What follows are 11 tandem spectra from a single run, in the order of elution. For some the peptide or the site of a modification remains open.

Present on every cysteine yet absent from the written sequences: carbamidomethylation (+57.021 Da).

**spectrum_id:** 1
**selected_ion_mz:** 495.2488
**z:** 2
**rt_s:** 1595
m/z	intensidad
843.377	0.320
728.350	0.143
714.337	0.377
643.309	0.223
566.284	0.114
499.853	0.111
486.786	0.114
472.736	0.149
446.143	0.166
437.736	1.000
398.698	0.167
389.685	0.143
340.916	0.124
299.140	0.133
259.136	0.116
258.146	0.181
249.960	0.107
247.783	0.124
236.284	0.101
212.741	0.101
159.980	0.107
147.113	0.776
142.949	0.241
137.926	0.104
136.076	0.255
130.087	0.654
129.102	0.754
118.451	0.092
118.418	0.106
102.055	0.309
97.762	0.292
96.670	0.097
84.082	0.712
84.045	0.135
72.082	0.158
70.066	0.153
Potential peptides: no reliable match

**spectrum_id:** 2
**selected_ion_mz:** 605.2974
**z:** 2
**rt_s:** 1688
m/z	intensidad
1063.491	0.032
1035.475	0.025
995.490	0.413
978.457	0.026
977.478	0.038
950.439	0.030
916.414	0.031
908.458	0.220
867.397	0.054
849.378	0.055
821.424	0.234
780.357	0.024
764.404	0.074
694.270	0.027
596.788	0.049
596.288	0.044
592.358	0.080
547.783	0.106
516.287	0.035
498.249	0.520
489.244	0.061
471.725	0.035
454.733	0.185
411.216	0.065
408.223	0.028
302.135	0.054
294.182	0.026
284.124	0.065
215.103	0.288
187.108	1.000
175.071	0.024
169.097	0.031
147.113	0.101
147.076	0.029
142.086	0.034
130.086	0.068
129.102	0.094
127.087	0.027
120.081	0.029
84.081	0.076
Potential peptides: none found

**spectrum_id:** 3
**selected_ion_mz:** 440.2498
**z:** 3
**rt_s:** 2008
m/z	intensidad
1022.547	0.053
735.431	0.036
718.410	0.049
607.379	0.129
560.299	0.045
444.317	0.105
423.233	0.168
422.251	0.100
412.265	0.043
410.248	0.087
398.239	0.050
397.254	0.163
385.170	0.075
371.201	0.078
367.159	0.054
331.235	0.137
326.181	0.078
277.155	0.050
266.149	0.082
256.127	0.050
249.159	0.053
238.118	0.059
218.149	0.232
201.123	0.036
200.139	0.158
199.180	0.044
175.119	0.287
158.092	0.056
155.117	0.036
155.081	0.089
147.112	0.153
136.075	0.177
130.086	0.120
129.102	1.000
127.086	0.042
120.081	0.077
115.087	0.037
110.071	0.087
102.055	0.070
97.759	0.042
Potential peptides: no peptide assigned

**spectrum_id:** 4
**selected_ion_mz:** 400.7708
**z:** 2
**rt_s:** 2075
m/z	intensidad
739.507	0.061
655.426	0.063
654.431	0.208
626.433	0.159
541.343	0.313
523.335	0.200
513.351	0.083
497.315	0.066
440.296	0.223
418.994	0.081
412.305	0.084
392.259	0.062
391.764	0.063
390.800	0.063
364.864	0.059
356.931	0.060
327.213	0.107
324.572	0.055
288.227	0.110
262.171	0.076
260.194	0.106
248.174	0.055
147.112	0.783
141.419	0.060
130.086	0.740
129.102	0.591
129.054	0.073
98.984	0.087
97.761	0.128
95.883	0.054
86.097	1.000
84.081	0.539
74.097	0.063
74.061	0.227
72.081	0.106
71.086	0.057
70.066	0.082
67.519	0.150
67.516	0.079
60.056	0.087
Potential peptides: unknown

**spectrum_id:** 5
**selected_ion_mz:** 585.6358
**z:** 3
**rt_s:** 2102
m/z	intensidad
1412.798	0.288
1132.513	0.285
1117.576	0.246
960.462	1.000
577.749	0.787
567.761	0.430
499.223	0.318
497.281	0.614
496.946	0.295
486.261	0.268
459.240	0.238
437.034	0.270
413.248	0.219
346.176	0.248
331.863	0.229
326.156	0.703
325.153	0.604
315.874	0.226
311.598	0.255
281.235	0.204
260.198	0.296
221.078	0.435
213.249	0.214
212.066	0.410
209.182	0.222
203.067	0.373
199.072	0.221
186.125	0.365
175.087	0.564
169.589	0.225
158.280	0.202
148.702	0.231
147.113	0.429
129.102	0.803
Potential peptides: no reliable match

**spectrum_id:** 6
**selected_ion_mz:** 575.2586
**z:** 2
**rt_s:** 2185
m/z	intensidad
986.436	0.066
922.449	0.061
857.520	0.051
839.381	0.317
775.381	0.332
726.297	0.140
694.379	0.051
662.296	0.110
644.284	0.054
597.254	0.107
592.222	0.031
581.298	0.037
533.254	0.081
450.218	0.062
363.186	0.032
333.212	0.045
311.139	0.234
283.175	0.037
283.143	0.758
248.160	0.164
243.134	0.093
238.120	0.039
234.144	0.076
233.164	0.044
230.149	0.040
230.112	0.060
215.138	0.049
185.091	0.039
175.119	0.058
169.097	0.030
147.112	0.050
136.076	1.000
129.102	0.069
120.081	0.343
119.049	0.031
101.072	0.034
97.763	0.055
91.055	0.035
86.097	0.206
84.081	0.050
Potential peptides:
1) YFLEM[+15.9949]SDTK 0.99
PTMs: oxidation on M5
Molecular formula: C51H76N10O18S
Monoisotopic mass: 1148.5060 Da
Error: -2.9 ppm
Stretches of unproven order: Y1-F2
Peak labels: imm K-NH3 (84.08); imm L/I (86.10); imm F (120.08); y1-H2O (129.10); imm Y (136.08); y1 (147.11); internal LE-CO (215.14); y2-H2O (230.15); internal LE (243.13); y2 (248.16); a2 (283.14); b2 (311.14); y3 (363.19); y4 (450.22); y5-CH4SO (533.25); y5 (597.25); y6-CH4SO (662.30); y6 (726.30); y7-CH4SO (775.38); y7 (839.38); y8-CH4SO (922.45)

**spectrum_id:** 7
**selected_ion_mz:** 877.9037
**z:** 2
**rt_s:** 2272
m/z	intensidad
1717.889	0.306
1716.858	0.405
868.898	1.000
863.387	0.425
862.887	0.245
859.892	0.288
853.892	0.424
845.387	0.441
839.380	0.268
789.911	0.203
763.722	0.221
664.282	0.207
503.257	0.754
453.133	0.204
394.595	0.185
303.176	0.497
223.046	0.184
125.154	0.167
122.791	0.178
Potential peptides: unknown

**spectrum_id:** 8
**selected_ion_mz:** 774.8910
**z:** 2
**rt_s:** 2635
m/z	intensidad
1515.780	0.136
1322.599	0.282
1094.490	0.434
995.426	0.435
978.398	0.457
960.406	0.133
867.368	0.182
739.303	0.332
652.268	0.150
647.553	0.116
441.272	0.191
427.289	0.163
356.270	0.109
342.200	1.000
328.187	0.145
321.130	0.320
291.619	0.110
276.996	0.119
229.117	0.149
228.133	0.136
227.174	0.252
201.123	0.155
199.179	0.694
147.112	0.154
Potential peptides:
1) ILVDLERM[+15.9949]DWDK 0.55
Peak labels: y1 (147.11); a2 (199.18); b2 (227.17); internal LVD (328.19); b4 (441.27); y7-NH3 (978.40); y7 (995.43); y10 (1322.60)

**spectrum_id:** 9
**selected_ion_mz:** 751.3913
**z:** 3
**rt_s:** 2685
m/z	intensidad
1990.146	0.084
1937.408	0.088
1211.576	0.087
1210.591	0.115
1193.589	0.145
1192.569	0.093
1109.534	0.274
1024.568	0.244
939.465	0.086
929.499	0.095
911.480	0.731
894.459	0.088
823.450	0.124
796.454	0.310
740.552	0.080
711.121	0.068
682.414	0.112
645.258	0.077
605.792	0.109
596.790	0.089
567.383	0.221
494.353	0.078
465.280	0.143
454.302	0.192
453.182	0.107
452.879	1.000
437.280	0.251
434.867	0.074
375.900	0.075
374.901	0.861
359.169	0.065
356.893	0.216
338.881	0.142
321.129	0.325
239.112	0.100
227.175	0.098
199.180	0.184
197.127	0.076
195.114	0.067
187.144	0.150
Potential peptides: unidentified

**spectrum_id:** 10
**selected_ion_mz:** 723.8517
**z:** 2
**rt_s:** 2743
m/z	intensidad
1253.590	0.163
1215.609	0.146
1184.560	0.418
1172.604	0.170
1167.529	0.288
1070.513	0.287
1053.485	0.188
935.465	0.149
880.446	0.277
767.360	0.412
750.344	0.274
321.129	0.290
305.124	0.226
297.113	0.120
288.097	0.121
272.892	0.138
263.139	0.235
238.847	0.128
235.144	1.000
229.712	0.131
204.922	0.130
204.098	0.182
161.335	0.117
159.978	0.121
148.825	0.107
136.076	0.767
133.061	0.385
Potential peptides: no reliable match

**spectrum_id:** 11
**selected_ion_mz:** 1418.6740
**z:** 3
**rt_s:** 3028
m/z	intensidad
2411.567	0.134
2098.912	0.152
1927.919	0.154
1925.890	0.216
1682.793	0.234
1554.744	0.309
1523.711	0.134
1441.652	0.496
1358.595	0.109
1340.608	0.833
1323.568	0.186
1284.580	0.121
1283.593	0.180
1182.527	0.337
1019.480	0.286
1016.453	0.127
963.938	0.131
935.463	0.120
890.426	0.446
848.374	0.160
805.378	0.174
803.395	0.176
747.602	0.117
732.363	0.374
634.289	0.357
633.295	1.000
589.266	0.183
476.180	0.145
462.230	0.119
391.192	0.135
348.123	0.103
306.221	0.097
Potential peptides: no confident match

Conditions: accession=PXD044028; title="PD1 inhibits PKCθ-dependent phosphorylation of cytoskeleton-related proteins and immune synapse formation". Taxon: Homo sapiens. The study asks which intracellular pathways PD1 engagement targets in primary human T cells, using phosphoproteomics and PKCθ co-immunoprecipitation. These runs are PKCθ immunoprecipitates from CD4 T cells triggered with TCR-stimulatory beads carrying PDL1 (PD1 triggering) or a control protein (TACI). Digested with trypsin.